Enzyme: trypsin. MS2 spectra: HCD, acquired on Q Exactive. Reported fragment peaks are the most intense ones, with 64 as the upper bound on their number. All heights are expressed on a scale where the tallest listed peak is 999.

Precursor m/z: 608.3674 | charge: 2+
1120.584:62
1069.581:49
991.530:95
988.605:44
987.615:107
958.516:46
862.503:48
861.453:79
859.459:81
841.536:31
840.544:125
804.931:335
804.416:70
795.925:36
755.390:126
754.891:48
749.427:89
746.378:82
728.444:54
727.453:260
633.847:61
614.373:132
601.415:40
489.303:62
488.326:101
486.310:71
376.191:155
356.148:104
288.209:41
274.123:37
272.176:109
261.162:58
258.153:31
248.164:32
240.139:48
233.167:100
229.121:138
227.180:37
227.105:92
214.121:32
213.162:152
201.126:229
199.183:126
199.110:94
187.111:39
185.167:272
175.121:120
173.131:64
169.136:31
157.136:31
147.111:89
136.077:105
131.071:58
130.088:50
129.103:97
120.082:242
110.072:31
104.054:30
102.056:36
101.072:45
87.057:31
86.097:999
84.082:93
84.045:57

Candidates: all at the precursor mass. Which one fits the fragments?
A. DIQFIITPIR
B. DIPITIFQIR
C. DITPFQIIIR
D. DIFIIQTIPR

DIFIIQTIPR, candidate D.

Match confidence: 99%
Marked peaks:
imm. Q-NH3 84.045
imm. L/I 86.097
imm. Q 101.072
imm. F 120.082
y1 175.121
int II-CO 199.183
a2 201.126
int II 227.180
b2 229.121
int IF-CO 233.167
int IF 261.162
y2 272.176
b3 376.191
y4 486.310
y5 614.373
y6 727.453
y7 840.544
y8 987.615